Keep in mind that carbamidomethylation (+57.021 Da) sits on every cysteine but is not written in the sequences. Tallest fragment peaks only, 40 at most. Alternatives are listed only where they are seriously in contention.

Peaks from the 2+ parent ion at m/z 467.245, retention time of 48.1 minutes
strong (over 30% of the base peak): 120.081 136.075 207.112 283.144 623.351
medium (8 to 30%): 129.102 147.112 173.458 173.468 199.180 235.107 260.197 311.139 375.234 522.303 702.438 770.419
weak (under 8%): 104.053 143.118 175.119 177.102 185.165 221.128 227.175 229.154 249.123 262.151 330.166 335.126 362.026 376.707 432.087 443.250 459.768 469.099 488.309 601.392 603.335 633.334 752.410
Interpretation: YFTFLSR (prob. 98%)
Mods: none
Elemental formula: C46H64N10O11
Matched intensity: 58%
Bonds covered: 6 of 6
Measured neutral mass: 932.475 Da
Residues the ladder does not order: none
Fragment annotation: [(175.119, "y1"), (262.151, "y2"), (375.234, "y3"), (522.303, "y4"), (623.351, "y5"), (770.419, "y6"), (311.139, "b2"), (752.410, "y6-H2O"), (376.707, "y6-H2O(2+)"), (283.144, "a2"), (221.128, "int FT-CO"), (249.123, "int FT"), (120.081, "F immonium"), (136.075, "Y immonium")]

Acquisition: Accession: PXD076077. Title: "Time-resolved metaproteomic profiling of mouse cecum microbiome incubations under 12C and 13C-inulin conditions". Enzymatic digestion was performed using trypsin. Instrument: Orbitrap Fusion (fragmentation by HCD).